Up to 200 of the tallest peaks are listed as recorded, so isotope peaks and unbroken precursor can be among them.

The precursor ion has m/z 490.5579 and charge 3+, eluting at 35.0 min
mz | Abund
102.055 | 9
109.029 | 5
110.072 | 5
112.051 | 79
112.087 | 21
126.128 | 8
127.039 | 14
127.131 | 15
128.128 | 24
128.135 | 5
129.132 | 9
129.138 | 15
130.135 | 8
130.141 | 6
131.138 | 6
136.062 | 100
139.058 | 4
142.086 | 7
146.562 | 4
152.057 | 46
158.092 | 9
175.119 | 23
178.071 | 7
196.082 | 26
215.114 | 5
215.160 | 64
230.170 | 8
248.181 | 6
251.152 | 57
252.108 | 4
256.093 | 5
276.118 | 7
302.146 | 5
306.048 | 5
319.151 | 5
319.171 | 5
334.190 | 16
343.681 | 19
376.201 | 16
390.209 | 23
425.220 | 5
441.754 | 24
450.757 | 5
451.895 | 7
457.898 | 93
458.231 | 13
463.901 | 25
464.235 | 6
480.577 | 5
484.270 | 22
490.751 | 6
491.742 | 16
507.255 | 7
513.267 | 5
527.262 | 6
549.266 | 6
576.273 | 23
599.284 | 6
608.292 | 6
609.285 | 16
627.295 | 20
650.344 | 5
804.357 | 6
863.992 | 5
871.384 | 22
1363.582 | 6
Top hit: (tmt)-RDPS(ph)EGEASGR [99%]
Mass error: +0.6 ppm
Intensity explained: 43%
Bonds covered: 5 of 10
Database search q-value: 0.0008
Species: Mus musculus
Fragment assignments: [(102.055, "imm E"), (112.087, "imm R-NH3"), (126.128, "tag reporter"), (127.131, "tag reporter"), (128.128, "tag reporter"), (128.135, "tag reporter"), (129.132, "tag reporter"), (129.138, "tag reporter"), (130.135, "tag reporter"), (130.141, "tag reporter"), (131.138, "tag reporter"), (158.092, "y1-NH3"), (175.119, "y1"), (215.114, "y2-NH3"), (230.170, "intact tag"), (251.152, "b2 2+"), (302.146, "y3-NH3"), (319.171, "y3"), (334.190, "b4-H3PO4 2+"), (390.209, "y4"), (457.898, "precursor-H3PO4 3+"), (458.231, "precursor-H3PO4 3+ 13C"), (484.270, "b2-NH3"), (527.262, "b8-H3PO4 2+"), (576.273, "y6"), (599.284, "b10-H3PO4 2+"), (871.384, "y9-H3PO4")]

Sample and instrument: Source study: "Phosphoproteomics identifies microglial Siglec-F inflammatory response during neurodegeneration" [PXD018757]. The sample originates from Mus musculus. Sample details: method: TMT labelled, phosphopeptide enrichment, LC-MS/MS. Enzymatic digestion was performed using trypsin. The experiment used HCD for fragmentation.